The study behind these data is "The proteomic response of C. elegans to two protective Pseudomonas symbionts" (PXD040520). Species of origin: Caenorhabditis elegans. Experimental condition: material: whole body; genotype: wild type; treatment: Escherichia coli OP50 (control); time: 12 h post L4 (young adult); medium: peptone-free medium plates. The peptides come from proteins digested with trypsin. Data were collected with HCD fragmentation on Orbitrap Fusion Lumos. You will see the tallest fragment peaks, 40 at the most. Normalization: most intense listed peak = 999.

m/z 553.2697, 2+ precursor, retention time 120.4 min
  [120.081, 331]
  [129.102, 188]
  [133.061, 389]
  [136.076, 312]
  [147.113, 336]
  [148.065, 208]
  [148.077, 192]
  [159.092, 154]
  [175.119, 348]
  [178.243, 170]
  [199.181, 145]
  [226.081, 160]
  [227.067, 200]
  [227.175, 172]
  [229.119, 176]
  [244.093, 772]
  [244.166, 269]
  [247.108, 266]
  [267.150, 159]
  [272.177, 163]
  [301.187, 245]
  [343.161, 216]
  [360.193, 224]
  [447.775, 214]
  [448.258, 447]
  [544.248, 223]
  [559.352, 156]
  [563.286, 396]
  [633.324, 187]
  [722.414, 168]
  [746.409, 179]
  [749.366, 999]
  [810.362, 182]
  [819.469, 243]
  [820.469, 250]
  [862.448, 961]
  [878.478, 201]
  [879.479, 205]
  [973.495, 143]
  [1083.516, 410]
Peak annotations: 147.113 y1; 244.166 y2; 301.187 y3; 448.258 y4; 563.286 y5; 749.366 y6; 862.448 y7; 244.093 b2; 129.102 y1-H2O; 226.081 b2-H2O; 227.067 b2-NH3; 120.081 F immonium; 159.092 W immonium
First choice: DQLWDFGPK (0.99)
Modified residues: none; Elemental formula: C52H72N12O15; Matched intensity: 48%; Precursor neutral mass: 1104.525 Da; Residues whose order the peaks leave open: D1-Q2